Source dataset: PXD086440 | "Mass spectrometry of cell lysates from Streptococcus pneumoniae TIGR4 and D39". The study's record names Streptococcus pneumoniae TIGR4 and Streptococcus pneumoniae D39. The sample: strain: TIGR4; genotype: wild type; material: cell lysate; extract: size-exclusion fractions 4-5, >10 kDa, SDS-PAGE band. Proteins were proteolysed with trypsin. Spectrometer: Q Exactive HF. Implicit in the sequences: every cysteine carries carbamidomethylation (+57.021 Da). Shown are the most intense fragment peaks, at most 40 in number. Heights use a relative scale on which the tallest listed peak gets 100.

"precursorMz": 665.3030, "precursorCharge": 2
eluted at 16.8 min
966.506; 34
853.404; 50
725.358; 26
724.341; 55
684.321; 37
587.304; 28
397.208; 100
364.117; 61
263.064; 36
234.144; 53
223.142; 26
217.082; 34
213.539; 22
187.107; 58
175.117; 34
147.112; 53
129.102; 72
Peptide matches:
1) TDM[+15.9949]LEGNGVYSK (prob. 0.99)
Backbone bonds with an ion: 6 of 11; Protein: Cell wall-associated serine protease PrtA (prtA, A0A0H2ZRA8); Species: Streptococcus pneumoniae; Order not shown by the fragments: T1-D2, E5-V9
Identified fragments:
mz,ion
129.102,y1-H2O
147.112,y1
217.082,b2
234.144,y2
364.117,b3
397.208,y3
853.404,y8